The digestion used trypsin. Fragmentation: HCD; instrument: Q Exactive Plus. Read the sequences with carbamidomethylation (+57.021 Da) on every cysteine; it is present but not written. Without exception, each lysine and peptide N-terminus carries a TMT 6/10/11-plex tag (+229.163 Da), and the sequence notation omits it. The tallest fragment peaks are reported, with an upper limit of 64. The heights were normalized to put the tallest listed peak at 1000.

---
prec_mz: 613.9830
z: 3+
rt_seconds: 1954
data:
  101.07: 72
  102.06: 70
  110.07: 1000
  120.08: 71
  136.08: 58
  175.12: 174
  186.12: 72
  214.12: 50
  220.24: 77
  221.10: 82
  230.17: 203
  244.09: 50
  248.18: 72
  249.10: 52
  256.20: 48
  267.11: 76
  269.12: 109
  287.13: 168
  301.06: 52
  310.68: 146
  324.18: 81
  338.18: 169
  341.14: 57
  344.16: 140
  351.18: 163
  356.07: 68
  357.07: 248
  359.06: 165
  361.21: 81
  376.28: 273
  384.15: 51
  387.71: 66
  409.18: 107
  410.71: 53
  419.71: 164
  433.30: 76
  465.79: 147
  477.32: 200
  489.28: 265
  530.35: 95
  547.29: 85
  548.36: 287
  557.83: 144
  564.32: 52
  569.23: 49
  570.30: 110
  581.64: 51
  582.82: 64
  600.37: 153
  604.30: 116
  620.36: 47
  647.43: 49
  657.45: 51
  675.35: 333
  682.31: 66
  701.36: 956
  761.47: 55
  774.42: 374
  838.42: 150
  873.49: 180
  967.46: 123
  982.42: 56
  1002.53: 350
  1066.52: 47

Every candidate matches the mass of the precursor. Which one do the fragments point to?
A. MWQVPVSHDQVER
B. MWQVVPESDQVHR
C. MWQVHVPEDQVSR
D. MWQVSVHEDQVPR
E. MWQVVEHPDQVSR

Choice E, MWQVVEHPDQVSR.

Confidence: 0.99
Interpreted peaks:
mz,ion
110.07,Imm-H
701.36,y6
774.42,b4
1002.53,b6
675.35,b3
489.28,y4
230.17,cleaved tag
873.49,b5
175.12,y1
419.71,y7^2
351.18,y6^2
838.42,y7
967.46,y8
604.30,y5
570.30,b7^2
547.29,b2
361.21,b1
267.11,EH internal
101.07,Imm-Q
102.06,Imm-E
341.14,PDQ internal
410.71,y7-18^2
249.10,EH-18 internal
244.09,DQ internal
1066.52,y9